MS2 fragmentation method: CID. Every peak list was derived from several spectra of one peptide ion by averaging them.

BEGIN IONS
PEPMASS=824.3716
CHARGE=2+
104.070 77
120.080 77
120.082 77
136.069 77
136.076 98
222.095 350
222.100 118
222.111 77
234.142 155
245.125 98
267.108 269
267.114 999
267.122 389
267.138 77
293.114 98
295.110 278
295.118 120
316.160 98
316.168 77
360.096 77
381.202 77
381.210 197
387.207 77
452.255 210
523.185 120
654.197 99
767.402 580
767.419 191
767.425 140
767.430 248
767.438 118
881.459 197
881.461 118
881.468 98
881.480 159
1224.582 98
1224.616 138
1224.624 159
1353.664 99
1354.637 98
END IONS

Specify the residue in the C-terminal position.
The residue is lysine (K).

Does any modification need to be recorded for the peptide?
The answer is no.

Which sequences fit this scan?
MYEDDINPFAAFSK (confidence 99%)

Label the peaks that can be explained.
mz,ion
120.080,immonium F
136.076,immonium Y
234.142,y2
245.125,internal PF
267.114,a2
293.114,internal YE
295.110,b2
316.168,internal PFA
360.096,internal EDD
381.210,y3
387.207,internal PFAA
452.255,y4
654.197,b5
767.402,y7
881.459,y8
1224.582,y11
1353.664,y12